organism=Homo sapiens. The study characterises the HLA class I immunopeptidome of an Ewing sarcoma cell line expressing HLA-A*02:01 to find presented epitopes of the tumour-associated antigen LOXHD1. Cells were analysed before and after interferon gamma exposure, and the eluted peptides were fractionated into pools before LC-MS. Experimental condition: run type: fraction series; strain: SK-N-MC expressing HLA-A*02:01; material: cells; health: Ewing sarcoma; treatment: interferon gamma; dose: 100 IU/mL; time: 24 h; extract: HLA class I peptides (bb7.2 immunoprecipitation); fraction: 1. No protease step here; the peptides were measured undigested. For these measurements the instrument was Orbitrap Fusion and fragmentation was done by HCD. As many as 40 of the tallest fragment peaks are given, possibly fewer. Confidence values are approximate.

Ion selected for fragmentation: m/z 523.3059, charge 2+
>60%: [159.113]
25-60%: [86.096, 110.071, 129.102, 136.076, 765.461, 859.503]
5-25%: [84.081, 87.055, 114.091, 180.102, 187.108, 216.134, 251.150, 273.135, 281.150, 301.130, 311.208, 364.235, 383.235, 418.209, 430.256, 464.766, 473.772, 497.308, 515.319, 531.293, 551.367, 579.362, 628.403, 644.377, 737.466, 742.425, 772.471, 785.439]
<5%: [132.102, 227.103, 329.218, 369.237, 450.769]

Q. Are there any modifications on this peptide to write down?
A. Modifications to report: none.

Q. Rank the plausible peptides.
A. SVSKLIHYV
Conf.: almost certain, 99%
Other candidates: nothing close

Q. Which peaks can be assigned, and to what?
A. 281.150 [y2] | 418.209 [y3] | 531.293 [y4] | 644.377 [y5] | 772.471 [y6] | 859.503 [y7] | 430.256 [y7 2+] | 187.108 [b2] | 515.319 [b5] | 628.403 [b6] | 765.461 [b7] | 383.235 [b7 2+] | 464.766 [b8 2+] | 497.308 [b5-H2O] | 159.113 [a2] | 737.466 [a7] | 216.134 [internal-SK] | 251.150 [internal-IH] | 273.135 [internal-HY-CO] | 301.130 [internal-HY] | 311.208 [internal-SKL-H2O] | 329.218 [internal-SKL] | 364.235 [internal-LIH] | 84.081 [imm. K-NH3] | 86.096 [imm. L/I] | 110.071 [imm. H] | 136.076 [imm. Y]

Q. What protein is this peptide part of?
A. Centromere protein I (CENPI, Q92674), residues 532 to 540.